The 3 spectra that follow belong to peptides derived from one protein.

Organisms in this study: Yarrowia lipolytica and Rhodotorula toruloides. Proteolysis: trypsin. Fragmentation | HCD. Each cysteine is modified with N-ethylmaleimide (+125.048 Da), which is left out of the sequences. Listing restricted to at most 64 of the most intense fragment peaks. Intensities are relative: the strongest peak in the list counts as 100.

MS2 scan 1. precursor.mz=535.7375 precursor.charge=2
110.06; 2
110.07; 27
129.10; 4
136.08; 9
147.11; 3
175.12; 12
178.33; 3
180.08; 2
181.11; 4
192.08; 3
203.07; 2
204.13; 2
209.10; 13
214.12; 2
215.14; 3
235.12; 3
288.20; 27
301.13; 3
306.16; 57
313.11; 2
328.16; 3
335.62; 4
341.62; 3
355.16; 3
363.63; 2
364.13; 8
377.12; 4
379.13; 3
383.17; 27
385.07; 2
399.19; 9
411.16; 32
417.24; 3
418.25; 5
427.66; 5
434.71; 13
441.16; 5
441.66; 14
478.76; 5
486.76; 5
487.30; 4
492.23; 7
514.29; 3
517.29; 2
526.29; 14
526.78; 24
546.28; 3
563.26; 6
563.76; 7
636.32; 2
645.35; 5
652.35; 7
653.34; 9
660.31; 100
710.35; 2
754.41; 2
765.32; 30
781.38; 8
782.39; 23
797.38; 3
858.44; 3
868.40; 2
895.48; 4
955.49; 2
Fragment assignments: imm H (110.07) | y(1) (175.12) | internal-AH-CO (181.11) | b(2) (203.07) | internal-AH (209.10) | internal-HP (235.12) | y(2) (306.16) | internal-PAAD (355.16) | a(4) (383.17) | y(7)++ (399.19) | b(4) (411.16) | y(8)++ (434.71) | y(4) (492.23) | y(5) (563.26) | y(6) (660.31) | b(8) (765.32) | y(7) (797.38) | y(8) (868.40)
Possible peptides:
1. SDAHPAADMR: 99%

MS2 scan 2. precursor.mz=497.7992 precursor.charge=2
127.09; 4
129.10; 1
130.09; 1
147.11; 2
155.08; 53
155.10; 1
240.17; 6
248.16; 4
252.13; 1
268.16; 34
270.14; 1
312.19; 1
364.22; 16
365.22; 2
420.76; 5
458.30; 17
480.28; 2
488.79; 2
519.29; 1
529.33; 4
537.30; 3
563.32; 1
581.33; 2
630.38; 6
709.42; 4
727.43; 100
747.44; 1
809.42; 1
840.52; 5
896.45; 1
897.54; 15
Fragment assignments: a(2) (127.09) | y(1)-H2O (129.10) | y(1)-NH3 (130.09) | y(1) (147.11) | b(2) (155.08) | a(3) (240.17) | y(2) (248.16) | internal-PTA-H2O (252.13) | b(3) (268.16) | internal-PTA (270.14) | internal-LPT (312.19) | y(7)++ (364.22) | b(4) (365.22) | y(8)++ (420.76) | y(4) (458.30) | internal-PTAPL (480.28) | parent-H2O++ (488.79) | b(6)-H2O (519.29) | y(5) (529.33) | b(6) (537.30) | internal-PTAPLT (581.33) | y(6) (630.38) | y(7)-H2O (709.42) | y(7) (727.43) | b(8) (747.44) | y(8) (840.52) | y(9) (897.54)
Possible peptides:
1. PGLPTAPLTK: 99%

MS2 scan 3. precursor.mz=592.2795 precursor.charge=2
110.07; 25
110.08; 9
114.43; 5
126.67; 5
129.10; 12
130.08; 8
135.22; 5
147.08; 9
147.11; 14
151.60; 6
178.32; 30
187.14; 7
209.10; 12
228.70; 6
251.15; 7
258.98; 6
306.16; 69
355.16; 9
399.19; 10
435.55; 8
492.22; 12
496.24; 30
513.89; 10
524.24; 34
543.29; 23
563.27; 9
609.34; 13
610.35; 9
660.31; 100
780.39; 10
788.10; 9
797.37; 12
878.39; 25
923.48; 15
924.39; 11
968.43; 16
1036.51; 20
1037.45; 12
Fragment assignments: imm H (110.07) | internal-AH (209.10) | y(2) (306.16) | y(7)++ (399.19) | y(4) (492.22) | a(5) (496.24) | b(5) (524.24) | y(6) (660.31) | y(7) (797.37) | b(9) (878.39)
Possible peptides:
1. LSDAHPAADMR: 99%

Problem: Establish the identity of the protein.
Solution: BY PROTMAP: gi|342319280|gb|EGU11229.1| Serine/arginine repetitive matrix protein 2 [Rhodotorula glutinis ATCC 204091] (FGENESH: predicted gene_1.830, A0A0K3C5K5, Rhodotorula toruloides).

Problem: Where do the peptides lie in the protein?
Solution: LSDAHPAADMR (164-174), SDAHPAADMR (165-174), PGLPTAPLTK (254-263).

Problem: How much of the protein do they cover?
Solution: Coverage by residue: 21 of 350 (6%).